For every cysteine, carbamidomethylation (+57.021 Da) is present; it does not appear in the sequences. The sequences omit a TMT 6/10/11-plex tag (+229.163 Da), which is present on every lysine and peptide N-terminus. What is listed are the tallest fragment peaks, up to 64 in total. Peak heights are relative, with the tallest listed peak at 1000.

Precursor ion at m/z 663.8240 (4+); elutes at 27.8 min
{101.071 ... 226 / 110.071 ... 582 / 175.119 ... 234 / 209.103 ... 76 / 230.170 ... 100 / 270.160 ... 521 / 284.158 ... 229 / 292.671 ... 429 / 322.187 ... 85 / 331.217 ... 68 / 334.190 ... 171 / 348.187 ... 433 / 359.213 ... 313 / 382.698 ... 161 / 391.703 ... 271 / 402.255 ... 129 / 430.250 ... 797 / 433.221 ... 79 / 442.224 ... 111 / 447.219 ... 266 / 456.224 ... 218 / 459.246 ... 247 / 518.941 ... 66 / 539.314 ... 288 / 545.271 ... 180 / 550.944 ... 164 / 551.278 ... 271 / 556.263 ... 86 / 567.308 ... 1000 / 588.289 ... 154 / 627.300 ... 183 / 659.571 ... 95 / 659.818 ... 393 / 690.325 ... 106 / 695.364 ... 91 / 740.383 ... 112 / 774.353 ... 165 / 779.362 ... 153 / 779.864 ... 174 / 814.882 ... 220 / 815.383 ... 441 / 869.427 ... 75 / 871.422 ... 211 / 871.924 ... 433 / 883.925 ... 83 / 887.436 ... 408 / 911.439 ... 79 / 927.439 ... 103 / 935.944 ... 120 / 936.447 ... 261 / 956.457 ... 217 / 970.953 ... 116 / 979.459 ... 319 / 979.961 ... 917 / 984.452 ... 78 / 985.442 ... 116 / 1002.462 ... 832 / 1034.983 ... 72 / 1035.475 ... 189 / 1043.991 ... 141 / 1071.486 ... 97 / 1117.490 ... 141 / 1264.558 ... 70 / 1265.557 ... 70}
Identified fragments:
mz,ion
175.119,y1 +R
322.187,y2 +F
459.246,y3 +H
588.289,y4 +E
774.353,y6 +GE
887.436,y7 +L
1002.462,y8 +D
1117.490,y9 +N(deam)
1264.558,y10 +F
779.362,y12^2 +HR
814.882,y13^2 +A
871.422,y14^2 +I
935.944,y15^2 +E
979.459,y16^2 +S
359.213,b1 +E
430.250,b2 +A
567.308,b3 +H
284.158,b3^2
695.364,b4 +Q
348.187,b4^2
391.703,b5^2 +S
911.439,b6 +E
456.224,b6^2
550.944,b12^3
442.224,y3-NH3
869.427,y7-H2O
984.452,y8-H2O
985.442,y8-NH3
927.439,y15-NH3^2
970.953,y16-NH3^2
1034.983,y17-NH3^2
382.698,b5-H2O^2
447.219,b6-H2O^2
331.217,a1
402.255,a2
539.314,a3
659.571,parent-NH3^4
209.103,int AH
556.263,int HRFN(deam)
101.071,imm(Q)
110.071,imm(H)
230.170,cleaved tag
551.278,b12^3 M+1
779.864,y12^2 M+1
871.924,y14^2 M+1
936.447,y15^2 M+1
1265.557,y10 M+1
Hits:
* EAHQSEIAHRFN(deam)DLGEEHFR (99%)
Mods: deamidation on N12; Calculated mass: 2651.2680 Da; Explained intensity: 72%; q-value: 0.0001; Protein match: Albumin (ALB, P49064); Order not fixed by the main ion series: H9-R10, G15-E16

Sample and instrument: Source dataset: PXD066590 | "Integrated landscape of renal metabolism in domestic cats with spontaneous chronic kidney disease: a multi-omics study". The sample material stems from Felis catus. Conditions of this sample: material: kidney medulla. Proteins were digested with trypsin. What were the spectra measured on? Orbitrap Fusion Lumos.